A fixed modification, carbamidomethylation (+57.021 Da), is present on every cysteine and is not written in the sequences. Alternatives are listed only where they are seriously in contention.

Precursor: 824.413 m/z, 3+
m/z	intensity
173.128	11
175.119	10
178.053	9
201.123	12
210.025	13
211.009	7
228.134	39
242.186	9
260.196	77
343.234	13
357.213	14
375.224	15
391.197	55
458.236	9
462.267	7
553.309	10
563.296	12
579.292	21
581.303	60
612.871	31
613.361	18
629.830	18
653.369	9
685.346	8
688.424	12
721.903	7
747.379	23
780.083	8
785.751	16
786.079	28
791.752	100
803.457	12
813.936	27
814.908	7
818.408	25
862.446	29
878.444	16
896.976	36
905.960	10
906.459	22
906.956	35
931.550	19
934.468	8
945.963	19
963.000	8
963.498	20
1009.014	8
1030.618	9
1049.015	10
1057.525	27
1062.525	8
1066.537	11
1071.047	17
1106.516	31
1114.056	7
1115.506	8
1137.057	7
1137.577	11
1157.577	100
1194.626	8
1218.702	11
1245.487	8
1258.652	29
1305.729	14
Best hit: KIDSHPS[Phospho]PSHSSTVKDSLIDLK - 98%
Formula: C103H172N29O39P; Calculated mass: 2470.2105 Da; Matched intensity: 50%; Protein match: THO complex subunit 2 (Thoc2, B1AZI6); Residues the ladder does not order: K1-I2, S4-H5, P6-S7, P8-S9, S12-T13, S17-I19, L21-K22
Assignments:
y2	260.196
y3	375.224
y6	688.424
y7	803.457
y8	931.550
y9	1030.618
y11	1218.702
y12	1305.729
y12++	653.369
y13++	721.903
y15++	813.936
y17++	945.963
y20++	1115.506
b2	242.186
b3	357.213
b5	581.303
b19++	1049.015
b20++	1106.516
y17-H3PO4++	896.976
y19-H3PO4++	1009.014
y20-H3PO4++	1066.537
b5-H2O	563.296
b7-H3PO4	747.379
b20-H3PO4++	1057.525
b21-H3PO4++	1114.056
a5	553.309
precursor-H3PO4+++	791.752
precursor-H2O+++	818.408
TV-CO internal	173.128
TV internal	201.123

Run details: The sample comes from Mus musculus. Experimental condition: strain: E14TG2a embryonic stem cells; material: nuclear extract; genotype: control (no tagged E2F6); treatment: anti-HA immunoprecipitation. Instrument | Q Exactive Plus.